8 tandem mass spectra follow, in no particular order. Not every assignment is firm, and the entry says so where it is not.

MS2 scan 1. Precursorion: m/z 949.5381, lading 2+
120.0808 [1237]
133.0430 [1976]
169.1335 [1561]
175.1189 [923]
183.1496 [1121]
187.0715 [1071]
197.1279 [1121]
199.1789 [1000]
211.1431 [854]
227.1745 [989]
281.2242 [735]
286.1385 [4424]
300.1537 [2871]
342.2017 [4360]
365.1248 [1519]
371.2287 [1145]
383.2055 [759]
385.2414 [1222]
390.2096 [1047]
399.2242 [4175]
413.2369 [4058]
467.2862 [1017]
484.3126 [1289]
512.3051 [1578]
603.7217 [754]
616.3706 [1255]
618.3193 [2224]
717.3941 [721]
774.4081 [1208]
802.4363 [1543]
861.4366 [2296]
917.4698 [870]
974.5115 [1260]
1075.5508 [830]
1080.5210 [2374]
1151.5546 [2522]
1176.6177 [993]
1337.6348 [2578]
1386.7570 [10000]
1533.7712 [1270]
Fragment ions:
  618.3193 y7
  717.3941 y8 +V
  774.4081 y9 +G
  861.4366 y10 +S
  974.5115 y11 +L
  1176.6177 y13 +TT
  1386.7570 y15 +PL
  227.1745 b2 +LL
  342.2017 b3 +D
  413.2369 b4 +A
  512.3051 b5 +V
  199.1789 a2
  385.2414 a4
  484.3126 a5
  169.1335 int VP-CO
  183.1496 int PL-CO
  187.0715 int DA
  197.1279 int VP
  211.1431 int PL
  286.1385 int DAV
  300.1537 int LDA
  399.2242 int LDAV
Sequence: LLDAVPLTTLSGVGASQAGK (confidence 0.99)

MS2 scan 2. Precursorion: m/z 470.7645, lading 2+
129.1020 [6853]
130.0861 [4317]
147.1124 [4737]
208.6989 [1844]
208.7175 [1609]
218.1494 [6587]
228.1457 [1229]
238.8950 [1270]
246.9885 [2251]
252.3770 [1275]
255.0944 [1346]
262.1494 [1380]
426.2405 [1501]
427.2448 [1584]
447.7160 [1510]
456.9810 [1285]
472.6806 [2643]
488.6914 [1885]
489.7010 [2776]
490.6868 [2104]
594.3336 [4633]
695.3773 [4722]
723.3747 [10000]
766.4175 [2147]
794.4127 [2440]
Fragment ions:
  147.1124 y1 +K
  218.1494 y2 +A
  228.1457 b2 +RA
  426.2405 b4 +PT
  262.1494 b5 2+ +P
  594.3336 b6 +A
  723.3747 b7 +E
  794.4127 b8 +A
  129.1020 y1-H2O
  130.0861 y1-NH3
  695.3773 a7
  766.4175 a8
Sequence: RAPTPAEAK (confidence 0.90)

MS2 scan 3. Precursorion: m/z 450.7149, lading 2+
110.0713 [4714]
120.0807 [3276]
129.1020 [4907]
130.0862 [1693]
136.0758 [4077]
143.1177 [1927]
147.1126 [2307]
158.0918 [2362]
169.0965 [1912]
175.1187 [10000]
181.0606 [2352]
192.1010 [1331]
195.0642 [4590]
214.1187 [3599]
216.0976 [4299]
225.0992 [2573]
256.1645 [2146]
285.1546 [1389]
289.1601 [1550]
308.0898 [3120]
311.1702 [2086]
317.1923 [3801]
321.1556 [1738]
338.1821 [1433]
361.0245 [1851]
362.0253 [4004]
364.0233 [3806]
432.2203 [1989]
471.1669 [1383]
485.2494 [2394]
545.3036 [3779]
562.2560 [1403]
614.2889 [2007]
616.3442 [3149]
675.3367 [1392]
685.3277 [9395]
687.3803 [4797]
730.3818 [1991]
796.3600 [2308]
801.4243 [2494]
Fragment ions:
  175.1187 y1 +R
  338.1821 y2 +Y
  485.2494 y3 +F
  614.2889 y4 +E
  685.3277 y5 +A
  216.0976 b2 +SQ
  158.0918 y1-NH3
  321.1556 y2-NH3
  796.3600 y6-NH3
  120.0807 F immonium
  136.0758 Y immonium
Sequence: SQAEFYR (confidence 0.90)

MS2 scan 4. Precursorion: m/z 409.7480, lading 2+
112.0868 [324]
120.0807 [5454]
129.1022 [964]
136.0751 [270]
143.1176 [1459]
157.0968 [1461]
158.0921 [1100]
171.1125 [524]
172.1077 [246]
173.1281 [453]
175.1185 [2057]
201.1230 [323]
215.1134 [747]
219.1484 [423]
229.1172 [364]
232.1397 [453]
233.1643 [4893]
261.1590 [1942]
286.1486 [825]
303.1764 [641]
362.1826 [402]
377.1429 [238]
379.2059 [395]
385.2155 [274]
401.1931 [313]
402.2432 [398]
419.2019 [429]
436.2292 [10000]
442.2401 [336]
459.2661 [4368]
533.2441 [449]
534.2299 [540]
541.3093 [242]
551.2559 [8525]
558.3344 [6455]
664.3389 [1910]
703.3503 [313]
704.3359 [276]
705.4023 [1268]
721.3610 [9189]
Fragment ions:
  175.1185 y1 +R
  303.1764 y3 +GA
  402.2432 y4 +V
  459.2661 y5 +G
  558.3344 y6 +V
  705.4023 y7 +F
  261.1590 b2 +LF
  158.0921 y1-NH3
  286.1486 y3-NH3
  385.2155 y4-NH3
  442.2401 y5-NH3
  541.3093 y6-NH3
  233.1643 a2
  129.1022 int VG-CO
  157.0968 int VG
  112.0868 R-NH3 immonium
  120.0807 F immonium
Sequence: LFVGVGAR (confidence 0.95)

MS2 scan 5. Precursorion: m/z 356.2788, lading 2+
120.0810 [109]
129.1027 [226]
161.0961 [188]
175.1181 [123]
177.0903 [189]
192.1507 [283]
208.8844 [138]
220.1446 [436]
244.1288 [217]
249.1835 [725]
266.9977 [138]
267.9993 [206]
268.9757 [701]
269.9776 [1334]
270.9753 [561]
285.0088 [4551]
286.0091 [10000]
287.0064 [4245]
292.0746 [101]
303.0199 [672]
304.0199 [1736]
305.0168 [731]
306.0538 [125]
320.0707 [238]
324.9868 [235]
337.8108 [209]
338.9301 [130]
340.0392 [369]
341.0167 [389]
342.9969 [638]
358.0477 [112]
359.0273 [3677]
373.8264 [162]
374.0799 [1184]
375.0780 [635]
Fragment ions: none
Sequence: unassigned

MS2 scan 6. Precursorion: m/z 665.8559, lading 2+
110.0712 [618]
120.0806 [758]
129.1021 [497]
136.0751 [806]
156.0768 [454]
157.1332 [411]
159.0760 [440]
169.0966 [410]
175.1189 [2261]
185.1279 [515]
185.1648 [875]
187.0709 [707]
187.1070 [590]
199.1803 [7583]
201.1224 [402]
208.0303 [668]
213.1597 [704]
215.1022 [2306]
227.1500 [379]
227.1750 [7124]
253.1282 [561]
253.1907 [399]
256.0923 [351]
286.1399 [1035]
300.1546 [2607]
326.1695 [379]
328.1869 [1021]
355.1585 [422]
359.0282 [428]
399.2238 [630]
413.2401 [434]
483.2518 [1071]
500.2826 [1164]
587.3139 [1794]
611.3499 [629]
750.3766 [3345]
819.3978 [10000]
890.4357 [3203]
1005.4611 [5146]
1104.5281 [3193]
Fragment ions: none
Sequence: unassigned

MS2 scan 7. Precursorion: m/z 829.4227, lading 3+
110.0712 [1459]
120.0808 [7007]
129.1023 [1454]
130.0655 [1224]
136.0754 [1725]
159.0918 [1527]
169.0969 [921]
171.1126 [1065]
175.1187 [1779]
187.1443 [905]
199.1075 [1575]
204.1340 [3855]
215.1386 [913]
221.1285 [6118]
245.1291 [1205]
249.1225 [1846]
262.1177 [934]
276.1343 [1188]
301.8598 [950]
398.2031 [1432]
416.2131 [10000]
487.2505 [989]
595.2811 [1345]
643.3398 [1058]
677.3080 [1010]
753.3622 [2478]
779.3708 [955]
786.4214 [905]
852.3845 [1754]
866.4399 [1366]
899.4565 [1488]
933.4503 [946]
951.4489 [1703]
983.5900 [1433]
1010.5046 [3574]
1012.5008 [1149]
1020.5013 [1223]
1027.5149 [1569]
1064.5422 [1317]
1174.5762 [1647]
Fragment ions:
  204.1340 y2 +GK
  416.2131 y4 +PD
  643.3398 y6 +NL
  899.4565 y8 +QQ
  1027.5149 y9 +Q
  1174.5762 y10 +F
  249.1225 b2 +TF
  129.1023 y1-H2O
  398.2031 y4-H2O
  221.1285 a2
  171.1126 int AV
  199.1075 int PT
  245.1291 int FP
  276.1343 int FQ
  120.0808 F immonium
  159.0918 W immonium
Sequence: TFPTPPDSWAVIFQQQNLPDGK (confidence 0.90)

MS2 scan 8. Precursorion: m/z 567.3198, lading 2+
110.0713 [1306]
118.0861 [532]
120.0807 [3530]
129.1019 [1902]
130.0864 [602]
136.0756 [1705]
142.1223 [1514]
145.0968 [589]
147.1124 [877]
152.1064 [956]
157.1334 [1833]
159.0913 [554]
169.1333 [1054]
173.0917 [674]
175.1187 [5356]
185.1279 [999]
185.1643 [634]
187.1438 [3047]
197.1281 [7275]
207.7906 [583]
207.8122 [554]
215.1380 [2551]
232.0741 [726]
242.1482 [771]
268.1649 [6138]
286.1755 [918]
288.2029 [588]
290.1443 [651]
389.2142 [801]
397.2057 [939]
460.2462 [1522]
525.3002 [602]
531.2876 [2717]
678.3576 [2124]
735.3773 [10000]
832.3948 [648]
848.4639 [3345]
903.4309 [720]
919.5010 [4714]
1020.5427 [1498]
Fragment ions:
  175.1187 y1 +R
  290.1443 y2 +D
  389.2142 y3 +V
  460.2462 y4 +A
  531.2876 y5 +A
  678.3576 y6 +F
  735.3773 y7 +G
  848.4639 y8 +L
  919.5010 y9 +A
  1020.5427 y10 +T
  215.1380 b2 +LT
  286.1755 b3 +A
  197.1281 b2-H2O
  268.1649 b3-H2O
  187.1438 a2
  145.0968 int TA-CO
  157.1334 int AL-CO
  173.0917 int TA
  185.1279 int AL
  242.1482 int ALG
  120.0807 F immonium
Sequence: LTALGFAAVDR (confidence 0.99)

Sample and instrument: The enzyme used for digestion was trypsin. Instrument: Q Exactive; fragmentation: HCD.